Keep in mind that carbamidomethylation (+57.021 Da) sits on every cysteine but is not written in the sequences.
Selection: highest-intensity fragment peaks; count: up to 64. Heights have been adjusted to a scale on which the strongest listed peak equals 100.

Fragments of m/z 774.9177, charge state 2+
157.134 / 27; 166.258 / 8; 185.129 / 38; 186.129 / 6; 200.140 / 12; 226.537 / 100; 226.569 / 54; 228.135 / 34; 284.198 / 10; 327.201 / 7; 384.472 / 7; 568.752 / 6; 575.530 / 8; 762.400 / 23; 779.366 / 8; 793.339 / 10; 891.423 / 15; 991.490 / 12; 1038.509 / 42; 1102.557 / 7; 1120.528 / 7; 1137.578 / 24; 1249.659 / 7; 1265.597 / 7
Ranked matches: {"AIVQVFEGTSGVDVK": "90%"}
Mods: none
Chemical formula: C69H113N17O23
Mass error: +0.9 ppm
Explained intensity: 36%
Backbone bonds with an ion: 5 of 14
Observed mass: 1547.821 Da
Stretches of unproven order: A1-I2, F6-E7, G8-K15
Assignments: a2 (157.134) | b2 (185.129) | b3 (284.198) | VQV internal (327.201) | y8 (762.400) | y10 (1038.509) | y11 (1137.578)

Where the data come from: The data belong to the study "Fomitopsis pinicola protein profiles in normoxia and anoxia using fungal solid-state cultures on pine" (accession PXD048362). Origin (species): Fomitopsis pinicola. Proteins were cut into peptides with trypsin. Note that the instrument was Orbitrap Exploris 480.